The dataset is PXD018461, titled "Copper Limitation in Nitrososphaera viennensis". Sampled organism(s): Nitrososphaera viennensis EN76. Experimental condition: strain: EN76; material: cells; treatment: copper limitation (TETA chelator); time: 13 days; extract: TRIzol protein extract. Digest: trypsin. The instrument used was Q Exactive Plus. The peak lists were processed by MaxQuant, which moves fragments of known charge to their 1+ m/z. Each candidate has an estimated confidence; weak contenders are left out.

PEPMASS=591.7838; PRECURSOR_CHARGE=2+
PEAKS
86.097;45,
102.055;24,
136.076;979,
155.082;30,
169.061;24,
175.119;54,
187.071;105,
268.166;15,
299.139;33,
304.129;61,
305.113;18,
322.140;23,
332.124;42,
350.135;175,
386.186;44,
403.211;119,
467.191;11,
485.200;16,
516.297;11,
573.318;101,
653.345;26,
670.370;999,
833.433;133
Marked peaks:
| m/z | ion |
|---|---|
| 175.119 | y1 |
| 403.211 | y3 |
| 516.297 | y4 |
| 573.318 | y5 |
| 670.370 | y6 |
| 833.433 | y7 |
| 187.071 | b2 |
| 350.135 | b3 |
| 386.186 | y3-NH3 |
| 653.345 | y6-NH3 |
| 169.061 | b2-H2O |
| 332.124 | b3-H2O |
| 102.055 | a1 |
| 322.140 | a3 |
| 155.082 | int PG |
| 268.166 | int PGL |
| 86.097 | imm. L/I |
| 136.076 | imm. Y |
Best match: EGYYPGLPMR, confident, 99%
Mods: none | Chemical formula: C54H79N13O15S | Monoisotopic mass: 1181.5539 Da | Precursor mass error: -0.7 ppm | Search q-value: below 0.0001 | Protein match: Adenylate kinase (adkA, A0A060HR20) | Protein's organism: Nitrososphaera viennensis | Measured neutral mass: 1181.553 Da | Residues whose order the peaks leave open: E1-G2, P8-M9